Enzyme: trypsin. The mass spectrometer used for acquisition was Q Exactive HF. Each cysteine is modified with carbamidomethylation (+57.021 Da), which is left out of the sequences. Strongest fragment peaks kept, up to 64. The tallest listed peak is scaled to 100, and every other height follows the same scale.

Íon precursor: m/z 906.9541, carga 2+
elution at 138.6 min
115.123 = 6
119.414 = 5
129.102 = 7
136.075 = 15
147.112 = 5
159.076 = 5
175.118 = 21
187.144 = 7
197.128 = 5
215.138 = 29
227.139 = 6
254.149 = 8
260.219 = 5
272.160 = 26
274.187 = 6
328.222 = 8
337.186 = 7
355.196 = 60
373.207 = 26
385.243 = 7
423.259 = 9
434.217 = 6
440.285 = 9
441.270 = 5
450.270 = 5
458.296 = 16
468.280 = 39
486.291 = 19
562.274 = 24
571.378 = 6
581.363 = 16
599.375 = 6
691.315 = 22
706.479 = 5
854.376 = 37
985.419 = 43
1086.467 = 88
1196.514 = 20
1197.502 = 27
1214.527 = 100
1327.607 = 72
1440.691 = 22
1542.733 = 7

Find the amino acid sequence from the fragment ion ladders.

For the precursor at m/z 906.9541 in charge state 2+, the neutral mass is 1811.894 Da.

y series, read from the C-terminus, starting from water plus a proton (19.018):
y1 175.118: +156.100 = R
y2 274.187: +99.069 = V
y3 434.217: +160.030 = C(+57.02)
y4 562.274: +128.057 = Q
y5 691.315: +129.041 = E
y6 854.376: +163.061 = Y
y7 985.419: +131.043 = M
y8 1086.467: +101.048 = T
y9 1214.527: +128.060 = Q
y10 1327.607: +113.080 = L/I
y11 1440.691: +113.084 = L/I
Delta mass, final y ion to intact peptide (MH+): 372.21 = an unassigned stretch

The b-ion series, read from the N-terminus, with a start of 1.007 (one proton):
b2 159.076: +158.069 = tentatively A + S, or G + T, order unknown
b3 272.160: +113.084 = L/I
b4 373.207: +101.047 = T
b5 486.291: +113.084 = L/I
b6 599.375: +113.084 = L/I

That gives [gap 158.069]LTLLQTMYEQCVR; these steps do not settle the rest. I and L are not distinguished.

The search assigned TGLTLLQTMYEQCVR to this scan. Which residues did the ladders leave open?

Gap 158.069 -> TG (158.069)
The peptide's calculated mass is 1811.891 Da.

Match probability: 99%
Peaks accounted for:
136.075,imm Y
159.076,b2
175.118,y1
187.144,LT-CO internal
197.128,LT-H2O internal
215.138,LT internal
254.149,b3-H2O
272.160,b3
274.187,y2
328.222,LTL internal
355.196,b4-H2O
373.207,b4
385.243,GLTL internal
434.217,y3
458.296,a5
468.280,b5-H2O
486.291,b5
562.274,y4
571.378,a6
581.363,b6-H2O
599.375,b6
691.315,y5
854.376,y6
985.419,y7
1086.467,y8
1196.514,y9-H2O
1197.502,y9-NH3
1214.527,y9
1327.607,y10
1440.691,y11